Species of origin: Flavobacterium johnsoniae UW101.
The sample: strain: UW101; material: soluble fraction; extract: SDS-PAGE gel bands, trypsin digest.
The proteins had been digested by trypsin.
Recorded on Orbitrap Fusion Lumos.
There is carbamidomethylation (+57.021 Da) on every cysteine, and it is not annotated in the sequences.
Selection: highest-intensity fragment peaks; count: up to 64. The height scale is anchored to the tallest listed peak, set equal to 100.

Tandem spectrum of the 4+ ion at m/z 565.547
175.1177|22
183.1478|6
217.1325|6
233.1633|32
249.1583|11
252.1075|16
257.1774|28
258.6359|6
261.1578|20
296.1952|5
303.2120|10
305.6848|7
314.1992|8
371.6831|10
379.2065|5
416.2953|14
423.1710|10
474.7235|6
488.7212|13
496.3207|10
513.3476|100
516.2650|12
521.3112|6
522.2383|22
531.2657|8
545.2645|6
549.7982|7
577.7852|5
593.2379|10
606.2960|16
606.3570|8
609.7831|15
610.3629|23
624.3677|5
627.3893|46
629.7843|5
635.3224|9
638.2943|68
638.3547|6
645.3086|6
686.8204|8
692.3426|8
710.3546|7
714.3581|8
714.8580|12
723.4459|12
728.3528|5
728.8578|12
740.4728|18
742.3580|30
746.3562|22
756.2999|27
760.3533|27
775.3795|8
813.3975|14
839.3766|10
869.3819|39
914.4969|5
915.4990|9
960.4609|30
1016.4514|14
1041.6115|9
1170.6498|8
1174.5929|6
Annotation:
y1 +R 175.1177
y2 +K 303.2120
y3 +L 416.2953
y4 +P 513.3476
y4²⁺ 257.1774
y5 +N 627.3893
y5²⁺ 314.1992
y6 +L 740.4728
y9 +GPF 1041.6115
y9²⁺ 521.3112
y10 +E 1170.6498
b2 +HN 252.1075
b4 +NG 423.1710
b5 +V 522.2383
b6 +I 635.3224
b7 +G 692.3426
b8 +M(+15.99) 839.3766
b9²⁺ +H 488.7212
b10²⁺ +L 545.2645
b11²⁺ +E 609.7831
b12²⁺ +G 638.2943
b13²⁺ +P 686.8204
b14²⁺ +F 760.3533
y4-NH3 496.3207
y5-NH3 610.3629
y5-NH3²⁺ 305.6848
y6-NH3 723.4459
b8-CH4SO 775.3795
b12-NH3²⁺ 629.7843
internal FL-CO 233.1633
internal FL 261.1578
Matches:
1) HNNGVIGM(+15.99)HLEGPFLNPLKR - high
Chemical formula: C100H159N31O27S; Matched intensity: 61%; Cleavages seen: 17 of 19; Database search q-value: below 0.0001; Taxon: Flavobacterium johnsoniae; Precursor neutral mass: 2258.159 Da